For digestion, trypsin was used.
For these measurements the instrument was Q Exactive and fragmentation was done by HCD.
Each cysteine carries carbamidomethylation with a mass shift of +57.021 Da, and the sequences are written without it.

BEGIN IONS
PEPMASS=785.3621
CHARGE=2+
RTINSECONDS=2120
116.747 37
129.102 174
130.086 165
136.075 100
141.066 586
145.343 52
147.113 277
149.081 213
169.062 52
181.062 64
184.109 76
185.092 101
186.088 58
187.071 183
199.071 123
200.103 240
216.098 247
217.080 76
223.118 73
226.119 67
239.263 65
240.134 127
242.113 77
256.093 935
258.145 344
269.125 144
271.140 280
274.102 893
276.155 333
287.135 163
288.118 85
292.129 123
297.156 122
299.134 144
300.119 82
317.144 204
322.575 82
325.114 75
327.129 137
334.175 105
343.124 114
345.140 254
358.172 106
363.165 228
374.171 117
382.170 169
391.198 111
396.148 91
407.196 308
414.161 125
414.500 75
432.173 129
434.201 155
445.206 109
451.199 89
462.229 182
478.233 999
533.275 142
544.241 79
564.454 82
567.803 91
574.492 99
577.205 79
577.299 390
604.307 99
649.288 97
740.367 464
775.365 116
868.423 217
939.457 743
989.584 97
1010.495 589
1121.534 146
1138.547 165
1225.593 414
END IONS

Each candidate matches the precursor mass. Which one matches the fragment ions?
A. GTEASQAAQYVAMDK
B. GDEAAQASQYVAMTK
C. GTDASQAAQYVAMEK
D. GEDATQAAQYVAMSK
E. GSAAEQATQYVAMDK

Answer: C

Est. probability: 99%
Fragment annotation: {"y1+ +K": 147.11, "y2+ +E": 276.16, "y3+ +M": 407.20, "y4+ +A": 478.23, "y5+ +V": 577.30, "y6+ +Y": 740.37, "y7+ +Q": 868.42, "y8+ +A": 939.46, "y9+ +A": 1010.50, "y10+ +Q": 1138.55, "y11+ +S": 1225.59, "b3+ +GTD": 274.10, "b4+ +A": 345.14, "b5+ +S": 432.17, "y1-H2O+": 129.10, "y1-NH3+": 130.09, "y2-H2O+": 258.15, "y10-NH3+": 1121.53, "b2-H2O+": 141.07, "b3-H2O+": 256.09, "b4-H2O+": 327.13, "b5-H2O+": 414.16, "a4+": 317.14, "internal DA": 187.07, "internal TD-H2O": 199.07, "internal QA": 200.10, "internal SQ": 216.10, "internal TD": 217.08, "internal ASQ-H2O": 269.13, "internal QAA": 271.14, "internal ASQ": 287.14, "internal TDA": 288.12, "internal QY": 292.13, "internal YVA": 334.18, "internal ASQA": 358.17, "internal AQY": 363.17, "internal QYV": 391.20, "internal AAQY": 434.20, "imm. Y": 136.08}